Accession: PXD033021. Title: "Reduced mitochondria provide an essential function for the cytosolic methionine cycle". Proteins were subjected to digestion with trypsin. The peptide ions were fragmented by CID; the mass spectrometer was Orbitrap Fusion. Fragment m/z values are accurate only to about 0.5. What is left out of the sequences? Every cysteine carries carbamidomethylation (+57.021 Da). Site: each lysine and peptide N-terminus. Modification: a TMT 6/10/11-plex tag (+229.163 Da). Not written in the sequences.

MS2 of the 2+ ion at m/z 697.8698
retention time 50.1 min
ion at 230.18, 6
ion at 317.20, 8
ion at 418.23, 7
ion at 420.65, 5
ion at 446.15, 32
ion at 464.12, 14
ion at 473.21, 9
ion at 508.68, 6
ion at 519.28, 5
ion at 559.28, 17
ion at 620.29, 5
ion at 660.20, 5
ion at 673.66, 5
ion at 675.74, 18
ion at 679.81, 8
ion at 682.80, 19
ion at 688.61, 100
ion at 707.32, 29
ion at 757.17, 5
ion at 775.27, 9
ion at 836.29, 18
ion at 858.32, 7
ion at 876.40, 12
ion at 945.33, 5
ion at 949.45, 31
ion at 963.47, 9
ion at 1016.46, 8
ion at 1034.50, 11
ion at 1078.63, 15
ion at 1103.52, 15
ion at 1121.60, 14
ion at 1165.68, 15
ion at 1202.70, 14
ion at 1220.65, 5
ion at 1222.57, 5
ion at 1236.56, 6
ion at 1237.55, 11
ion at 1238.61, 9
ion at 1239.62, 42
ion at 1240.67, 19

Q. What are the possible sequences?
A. SEIESTSASVR
P(correct): 99%
Close rivals: -

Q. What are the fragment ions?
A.
- p-H2O++, 688.61
- b2+, 446.15
- y9+, 949.45
- y7+, 707.32
- y8+, 836.29
- b3+, 559.28
- y10+, 1078.63
- b9-H2O+, 1103.52
- b9+, 1121.60
- b10-H2O+, 1202.70
- b6+, 876.40
- b8+, 1034.50
- b5+, 775.27
- b7+, 963.47
- b1+, 317.20
- b8-H2O+, 1016.46
- b6-H2O+, 858.32
- a2+, 418.23
- b10+, 1220.65
- y5+, 519.28
- a4+, 660.20
- b7-H2O+, 945.33
- y6+, 620.29

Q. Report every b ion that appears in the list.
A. b1, b2, b3, b5, b6, b7, b8, b9 and b10.

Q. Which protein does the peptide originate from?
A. Vacuolar protein 14 C-terminal Fig4-binding domain-containing protein (PAPYR_10180, A0ABQ8UDT2), residues 441 to 451.